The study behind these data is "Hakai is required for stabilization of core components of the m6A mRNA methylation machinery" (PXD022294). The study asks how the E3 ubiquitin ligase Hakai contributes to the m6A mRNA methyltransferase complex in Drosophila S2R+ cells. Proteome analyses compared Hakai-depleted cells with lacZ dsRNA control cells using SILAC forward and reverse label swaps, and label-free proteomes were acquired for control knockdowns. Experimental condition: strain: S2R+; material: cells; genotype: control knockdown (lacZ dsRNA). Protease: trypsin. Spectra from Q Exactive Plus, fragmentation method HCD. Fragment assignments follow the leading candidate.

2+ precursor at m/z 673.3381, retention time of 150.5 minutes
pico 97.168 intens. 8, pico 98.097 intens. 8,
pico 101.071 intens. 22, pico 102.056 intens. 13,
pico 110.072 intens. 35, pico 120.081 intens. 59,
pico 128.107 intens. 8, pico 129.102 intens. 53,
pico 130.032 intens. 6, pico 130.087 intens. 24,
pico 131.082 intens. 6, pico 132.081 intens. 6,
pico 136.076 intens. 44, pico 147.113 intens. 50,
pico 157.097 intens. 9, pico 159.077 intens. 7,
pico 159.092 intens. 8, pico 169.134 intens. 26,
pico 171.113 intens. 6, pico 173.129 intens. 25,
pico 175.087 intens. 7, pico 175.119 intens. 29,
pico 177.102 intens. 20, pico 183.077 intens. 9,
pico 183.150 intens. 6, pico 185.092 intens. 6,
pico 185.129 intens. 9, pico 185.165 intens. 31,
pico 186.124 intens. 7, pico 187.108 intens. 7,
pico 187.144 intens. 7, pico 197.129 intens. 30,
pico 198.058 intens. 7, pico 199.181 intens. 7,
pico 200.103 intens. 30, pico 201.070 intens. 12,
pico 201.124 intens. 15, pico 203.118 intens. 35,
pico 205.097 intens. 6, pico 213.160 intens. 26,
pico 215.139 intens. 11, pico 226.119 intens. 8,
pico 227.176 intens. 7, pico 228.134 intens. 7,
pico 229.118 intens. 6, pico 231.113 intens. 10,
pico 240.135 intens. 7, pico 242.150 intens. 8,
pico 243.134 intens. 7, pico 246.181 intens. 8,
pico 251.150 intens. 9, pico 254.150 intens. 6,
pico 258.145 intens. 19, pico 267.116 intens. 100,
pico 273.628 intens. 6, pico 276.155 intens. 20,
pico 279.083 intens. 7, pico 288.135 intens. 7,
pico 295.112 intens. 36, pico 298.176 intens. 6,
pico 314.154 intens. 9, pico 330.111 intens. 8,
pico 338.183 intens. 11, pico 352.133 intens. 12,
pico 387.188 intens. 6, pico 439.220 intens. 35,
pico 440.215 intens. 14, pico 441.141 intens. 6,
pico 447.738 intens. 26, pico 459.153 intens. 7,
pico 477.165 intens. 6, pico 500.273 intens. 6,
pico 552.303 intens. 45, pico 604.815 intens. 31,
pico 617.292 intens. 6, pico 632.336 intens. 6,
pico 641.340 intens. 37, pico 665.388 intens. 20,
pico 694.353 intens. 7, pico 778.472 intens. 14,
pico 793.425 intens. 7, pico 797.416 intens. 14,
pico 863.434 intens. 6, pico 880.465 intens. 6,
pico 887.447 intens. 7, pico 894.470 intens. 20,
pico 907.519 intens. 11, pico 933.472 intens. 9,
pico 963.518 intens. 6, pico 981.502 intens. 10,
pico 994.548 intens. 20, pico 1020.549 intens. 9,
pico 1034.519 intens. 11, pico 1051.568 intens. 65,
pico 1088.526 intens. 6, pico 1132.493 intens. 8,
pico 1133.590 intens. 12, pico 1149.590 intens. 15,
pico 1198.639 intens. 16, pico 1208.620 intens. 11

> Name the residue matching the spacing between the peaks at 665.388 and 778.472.
Observed difference: 113.084. Matching residue: leucine or isoleucine (L/I). Residue mass: 113.084.

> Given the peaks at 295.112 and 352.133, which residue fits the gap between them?
Difference 57.021, in line with glycine (G) (residue mass 57.021).

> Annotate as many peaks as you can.
147.113 y1 +K
276.155 y2 +E
439.220 y3 +Y
552.303 y4 +L
665.388 y5 +I
778.472 y6 +L
907.519 y7 +E
994.548 y8 +S
1051.568 y9 +G
1198.639 y10 +F
295.112 b2 +M(+15.99)F
352.133 b3 +G
129.102 y1-18
130.087 y1-17
258.145 y2-18
231.113 b2-64
288.135 b3-64
617.292 b6-64
267.116 a2
641.340 p-64^2
387.188 int GSEL
102.056 imm. E
120.081 imm. F
136.076 imm. Y

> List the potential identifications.
M(+15.99)FGSELILYEK (confident, 99%)

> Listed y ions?
y1, y2, y3, y4, y5, y6, y7, y8, y9 and y10.

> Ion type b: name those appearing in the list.
b2 and b3.